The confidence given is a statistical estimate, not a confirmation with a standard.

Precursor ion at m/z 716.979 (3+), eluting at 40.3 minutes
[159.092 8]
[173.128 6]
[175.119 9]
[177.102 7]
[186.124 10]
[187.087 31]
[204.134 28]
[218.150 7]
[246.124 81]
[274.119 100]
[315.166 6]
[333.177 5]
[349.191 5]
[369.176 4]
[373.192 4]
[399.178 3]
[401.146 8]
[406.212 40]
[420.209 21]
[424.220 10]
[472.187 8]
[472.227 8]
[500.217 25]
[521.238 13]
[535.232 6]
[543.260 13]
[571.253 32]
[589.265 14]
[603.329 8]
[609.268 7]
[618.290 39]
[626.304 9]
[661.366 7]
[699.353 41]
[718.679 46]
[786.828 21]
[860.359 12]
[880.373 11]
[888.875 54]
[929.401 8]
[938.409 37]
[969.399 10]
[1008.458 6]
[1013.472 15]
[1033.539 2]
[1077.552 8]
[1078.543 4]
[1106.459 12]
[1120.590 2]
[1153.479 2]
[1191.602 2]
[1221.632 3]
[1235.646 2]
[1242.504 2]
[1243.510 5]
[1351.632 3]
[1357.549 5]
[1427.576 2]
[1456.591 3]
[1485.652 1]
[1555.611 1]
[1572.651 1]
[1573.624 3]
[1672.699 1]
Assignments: 204.134: y2 | 333.177: y3 | 420.209: y4 | 535.232: y5 | 969.399: y9 | 1106.459: y10 | 1243.510: y11 | 1572.651: y15 | 786.828: y15++ | 860.359: y16++ | 888.875: y17++ | 938.409: y18++ | 274.119: b2 | 186.124: y2-H2O | 315.166: y3-H2O | 1555.611: y15-NH3 | 929.401: y18-H2O++ | 246.124: a2 | 159.092: immonium W
Plausible peptides:
#1 SWVGFSGGQHHTVCMDSEGK 0.99
Mods: none; Chemical formula: C91H133N27O30S2; Calculated monoisotopic mass: 2147.9153 Da; Share of listed intensity explained: 47%; Cleavages seen: 11 of 19; Taxon: Mus musculus; Order taken from the database: S1-W2, S6-Q9, T12-M15, G19-K20

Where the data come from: The analysed material came from Mus musculus. Sample conditions: material: nuclear extract; extract: GFP-trap immunoprecipitate. The sample was digested using trypsin. Fragmentation: HCD; instrument: Q Exactive HF-X.